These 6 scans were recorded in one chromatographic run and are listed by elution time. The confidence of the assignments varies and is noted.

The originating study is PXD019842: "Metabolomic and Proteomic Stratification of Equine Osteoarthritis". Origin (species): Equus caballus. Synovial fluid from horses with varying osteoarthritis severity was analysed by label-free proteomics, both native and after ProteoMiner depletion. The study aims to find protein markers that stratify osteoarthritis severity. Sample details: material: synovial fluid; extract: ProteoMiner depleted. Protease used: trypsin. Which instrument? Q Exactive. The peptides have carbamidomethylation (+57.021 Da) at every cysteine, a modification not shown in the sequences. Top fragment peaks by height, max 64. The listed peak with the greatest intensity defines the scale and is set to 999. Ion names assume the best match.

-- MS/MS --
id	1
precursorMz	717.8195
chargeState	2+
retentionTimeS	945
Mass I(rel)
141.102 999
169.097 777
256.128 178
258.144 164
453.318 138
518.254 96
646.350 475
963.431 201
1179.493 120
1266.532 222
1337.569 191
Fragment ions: a2 141.10, b2 169.10, y5 646.35, y11 1266.53, y8 963.43, y12 1337.57, b3 256.13, y2-18 258.14, y10 1179.49
Possible identities:
1. PASTDSDDVRDEK: 90%
Chemical formula: C56H91N17O27
From protein: Glucose-6-phosphate 1-dehydrogenase (G6PD, F7DMG5)
Taxon: Equus caballus

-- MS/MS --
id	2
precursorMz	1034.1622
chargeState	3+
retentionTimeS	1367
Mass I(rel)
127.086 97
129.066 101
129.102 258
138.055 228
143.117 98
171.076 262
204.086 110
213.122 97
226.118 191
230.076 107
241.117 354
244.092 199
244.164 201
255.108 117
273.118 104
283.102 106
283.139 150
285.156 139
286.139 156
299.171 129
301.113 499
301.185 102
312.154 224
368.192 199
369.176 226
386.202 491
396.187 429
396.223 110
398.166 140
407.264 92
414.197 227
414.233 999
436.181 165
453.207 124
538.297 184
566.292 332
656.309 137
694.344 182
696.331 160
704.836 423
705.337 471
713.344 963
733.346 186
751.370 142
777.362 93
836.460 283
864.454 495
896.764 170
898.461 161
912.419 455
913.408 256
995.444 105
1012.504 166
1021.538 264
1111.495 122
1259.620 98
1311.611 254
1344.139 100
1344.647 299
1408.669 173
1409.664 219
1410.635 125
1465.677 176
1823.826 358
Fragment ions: y4 414.23, y7 713.34, b4 301.11, a5 386.20, y14^2+ M+1 705.34, y19^2+ 912.42, b5-18 396.19, y14^2+ 704.84, y19 1823.83, int. P(ox)GPQGL 566.29, int. P(ox)G 171.08, y1-18 129.10, y13 1311.61, b5 414.20, y14 M+1 1409.66, y2 244.16, b3 244.09, int. PQ 226.12, y15^2+ 733.35, y15 1465.68, y14 1408.67, y10 1012.50, y9 898.46, int. GPQ 283.14, y13^2+ 656.31, int. QGL 299.17, int. P(ox)GPQG 453.21, y4-18 396.22, b4-18 283.10, a4 273.12, y3 301.19, int. AG 129.07
Possible identities:
1. GDAGLP(ox)GPQGLQGLP(ox)GTSGPP(ox)GENGKP(ox)GEP(ox)GPK: 35%

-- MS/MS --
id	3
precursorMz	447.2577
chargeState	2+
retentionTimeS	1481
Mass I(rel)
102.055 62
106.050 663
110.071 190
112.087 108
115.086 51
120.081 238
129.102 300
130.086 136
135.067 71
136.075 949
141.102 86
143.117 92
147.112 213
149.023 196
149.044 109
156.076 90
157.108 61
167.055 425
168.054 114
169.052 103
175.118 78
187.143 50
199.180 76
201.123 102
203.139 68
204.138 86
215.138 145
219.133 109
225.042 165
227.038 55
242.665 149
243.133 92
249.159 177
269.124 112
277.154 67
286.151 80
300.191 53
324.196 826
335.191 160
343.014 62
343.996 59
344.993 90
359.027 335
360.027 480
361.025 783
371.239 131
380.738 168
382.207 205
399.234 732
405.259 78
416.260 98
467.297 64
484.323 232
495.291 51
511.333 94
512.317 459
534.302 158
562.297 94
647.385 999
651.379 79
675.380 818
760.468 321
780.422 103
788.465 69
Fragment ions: a5 647.39, imm(Y) 136.08, b5 675.38, b3 399.23, y1 106.05, b4 512.32, a6 760.47, a4 484.32, b3-17 382.21, a2 215.14, a3 371.24, y2 219.13, imm(R-17) 112.09, y6 780.42, y2-18 201.12, int. ERLY 562.30, b2 243.13, y5 651.38, b6 788.47, imm(E) 102.06
Possible identities:
1. LERLYLS: 99%
Chemical formula: C41H68N10O12
From protein: Decorin (DCN, O46542)
Taxon: Equus caballus

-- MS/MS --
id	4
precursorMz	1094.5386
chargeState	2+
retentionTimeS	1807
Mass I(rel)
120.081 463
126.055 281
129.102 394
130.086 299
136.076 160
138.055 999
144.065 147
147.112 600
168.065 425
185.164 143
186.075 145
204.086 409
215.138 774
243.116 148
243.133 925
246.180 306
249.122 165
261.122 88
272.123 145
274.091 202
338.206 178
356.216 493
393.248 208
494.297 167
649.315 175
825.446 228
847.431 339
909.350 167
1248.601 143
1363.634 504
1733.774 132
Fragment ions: b2 243.13, a2 215.14, y1 147.11, b13 1363.63, b3 356.22, imm(F) 120.08, y1-18 129.10, y2 246.18, y1-17 130.09, y7 825.45, y3 393.25, b3-18 338.21, b6 649.32, y4 494.30, int. TF 249.12, imm(Y) 136.08, b12 1248.60, int. PY 261.12
Possible identities:
1. EILVGDVGQTVDDPYATFVK plus a sodium ion in place of a proton (+21.982 Da), site not determined: 90%
From protein: Cofilin 1 (CFL1, F7DXG8)
Taxon: Equus caballus

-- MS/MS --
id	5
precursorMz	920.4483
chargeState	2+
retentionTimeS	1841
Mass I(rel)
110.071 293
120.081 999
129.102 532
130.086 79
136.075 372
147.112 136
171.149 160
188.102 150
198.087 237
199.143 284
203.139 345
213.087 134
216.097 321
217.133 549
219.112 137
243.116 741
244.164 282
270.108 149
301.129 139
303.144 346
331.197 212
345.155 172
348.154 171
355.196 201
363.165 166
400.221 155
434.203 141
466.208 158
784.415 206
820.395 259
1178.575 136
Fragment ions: imm(F) 120.08, imm(Y) 136.08, y2 303.14, b2 216.10, imm(H) 110.07, b2-18 198.09, int. GLSP 355.20, b3-18 345.16, int. FAE 348.15, b3 363.17, y3 466.21, a2 188.10, b4 434.20, int. YH 301.13, int. FA 219.11, y11 1178.58
Possible identities:
1. NTFAEVTGLSPGVTYHF: 90%
Chemical formula: C85H122N20O26
From protein: Fibronectin (FN1, Q28377)
Taxon: Equus caballus

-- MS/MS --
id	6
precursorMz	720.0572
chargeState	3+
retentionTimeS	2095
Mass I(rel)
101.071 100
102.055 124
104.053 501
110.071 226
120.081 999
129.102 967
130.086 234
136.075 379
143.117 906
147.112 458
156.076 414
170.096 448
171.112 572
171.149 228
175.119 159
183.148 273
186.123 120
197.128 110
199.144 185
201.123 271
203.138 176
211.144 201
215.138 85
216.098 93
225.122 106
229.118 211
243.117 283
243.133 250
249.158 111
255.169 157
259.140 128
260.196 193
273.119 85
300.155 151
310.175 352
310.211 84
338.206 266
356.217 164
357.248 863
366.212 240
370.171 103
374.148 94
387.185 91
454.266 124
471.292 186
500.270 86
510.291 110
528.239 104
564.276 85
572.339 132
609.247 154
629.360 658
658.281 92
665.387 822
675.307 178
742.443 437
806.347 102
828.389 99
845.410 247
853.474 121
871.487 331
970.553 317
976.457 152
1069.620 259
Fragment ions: imm(F) 120.08, y1-18 129.10, a2 143.12, y3 357.25, y6 629.36, b2 171.11, imm(M) 104.05, y1 147.11, y7 742.44, y8 871.49, y9 970.55, int. PL-28 183.15, int. VE-28 201.12, y10 1069.62, int. EL 243.13, b8 845.41, y1-17 130.09, int. VV-28 171.15, int. VE 229.12, int. PL 211.14, y2 260.20, y4 471.29, int. VV 199.14, b9 976.46, int. ELG 300.16, y5 572.34, y4-17 454.27, imm(E) 102.06, y8-18 853.47, int. EL-18 225.12, int. GTNP 370.17, imm(Q) 101.07, b8-17 828.39, int. NQM 374.15, int. TN 216.10, int. GTN 273.12, int. EL-28 215.14
Possible identities:
1. AVFN(deam)GLNQMIVVELGTNPLK: 85%
2. AVFNGLN(deam)QMIVVELGTNPLK: 10%
The doubt is over which residue is modified.
Chemical formula: C97H160N24O29S
From protein: Decorin (DCN, O46542)
Taxon: Equus caballus